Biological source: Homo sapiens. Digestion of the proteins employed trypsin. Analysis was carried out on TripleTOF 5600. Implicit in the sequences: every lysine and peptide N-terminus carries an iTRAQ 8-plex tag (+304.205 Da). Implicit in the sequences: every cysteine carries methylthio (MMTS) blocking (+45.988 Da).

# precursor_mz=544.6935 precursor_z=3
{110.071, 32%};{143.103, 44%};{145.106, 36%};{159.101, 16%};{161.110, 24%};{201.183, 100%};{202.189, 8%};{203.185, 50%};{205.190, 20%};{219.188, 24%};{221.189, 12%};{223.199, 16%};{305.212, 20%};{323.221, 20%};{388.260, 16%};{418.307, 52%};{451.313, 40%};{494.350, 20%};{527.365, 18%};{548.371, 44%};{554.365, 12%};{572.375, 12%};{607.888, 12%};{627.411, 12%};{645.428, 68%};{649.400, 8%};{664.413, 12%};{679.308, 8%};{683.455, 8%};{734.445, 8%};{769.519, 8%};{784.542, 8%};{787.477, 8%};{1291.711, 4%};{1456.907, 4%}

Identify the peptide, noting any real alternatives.
NLIVIRAPK 0.90

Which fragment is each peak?
y_1 at 451.313, y_2 at 548.371, y_4++ at 388.260, b_3 at 645.428, b_3-H2O at 627.411, intact tag at 305.212

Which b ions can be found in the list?
b3.